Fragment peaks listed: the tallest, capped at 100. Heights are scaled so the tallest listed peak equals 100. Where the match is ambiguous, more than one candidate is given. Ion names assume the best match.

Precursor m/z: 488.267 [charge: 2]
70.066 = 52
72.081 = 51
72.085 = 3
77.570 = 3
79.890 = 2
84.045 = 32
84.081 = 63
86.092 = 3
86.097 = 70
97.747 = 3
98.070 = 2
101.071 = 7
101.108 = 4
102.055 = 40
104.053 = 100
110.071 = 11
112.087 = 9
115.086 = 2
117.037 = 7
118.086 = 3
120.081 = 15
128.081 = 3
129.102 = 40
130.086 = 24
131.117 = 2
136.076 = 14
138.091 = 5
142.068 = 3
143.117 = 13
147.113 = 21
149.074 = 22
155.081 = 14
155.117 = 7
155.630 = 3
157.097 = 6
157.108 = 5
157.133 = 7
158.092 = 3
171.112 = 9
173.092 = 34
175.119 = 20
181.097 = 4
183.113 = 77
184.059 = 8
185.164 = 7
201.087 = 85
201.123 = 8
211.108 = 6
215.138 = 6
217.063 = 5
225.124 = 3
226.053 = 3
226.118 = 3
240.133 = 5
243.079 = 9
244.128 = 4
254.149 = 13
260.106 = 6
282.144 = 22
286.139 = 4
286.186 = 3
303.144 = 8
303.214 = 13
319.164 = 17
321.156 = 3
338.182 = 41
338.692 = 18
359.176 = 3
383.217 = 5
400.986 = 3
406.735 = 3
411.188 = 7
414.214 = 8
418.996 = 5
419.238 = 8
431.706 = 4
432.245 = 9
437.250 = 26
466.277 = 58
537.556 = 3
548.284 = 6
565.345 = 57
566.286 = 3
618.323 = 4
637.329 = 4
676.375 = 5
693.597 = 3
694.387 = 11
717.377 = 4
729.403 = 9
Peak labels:
- 147.11: y1+
- 303.21: y2+
- 466.28: y3+
- 565.35: y4+
- 694.39: y5+
- 383.22: y6++
- 211.11: b2+
- 282.14: b3+
- 411.19: b4+
- 129.10: y1-H2O+
- 130.09: y1-NH3+
- 286.19: y2-NH3+
- 676.38: y5-H2O+
- 338.69: y5-H2O++
- 84.05: a1+
- 183.11: a2+
- 254.15: a3+
- 419.24: int(VYR)
- 548.28: int(EVYR)
- 72.08: imm V
- 84.08: imm K-NH3
- 101.07: imm Q
- 101.11: imm K
- 102.06: imm E
- 112.09: imm R-NH3
- 136.08: imm Y
Peptide candidates: {"(pyro)-QVAEVYRK": 0.99}
Molecular formula: C44H70N12O13; Theoretical neutral mass: 974.5185 Da; Explained intensity: 45%; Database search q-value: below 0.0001; Precursor neutral mass: 974.519 Da

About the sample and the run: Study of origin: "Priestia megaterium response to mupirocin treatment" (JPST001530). Species: Priestia megaterium NBRC 15308 = ATCC 14581. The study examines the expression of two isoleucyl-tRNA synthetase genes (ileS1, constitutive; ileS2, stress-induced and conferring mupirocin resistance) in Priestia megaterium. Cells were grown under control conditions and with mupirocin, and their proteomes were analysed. Conditions of this sample: strain: NBRC 15308 (ATCC 14581). The digesting enzyme was trypsin. Which instrument? Q Exactive.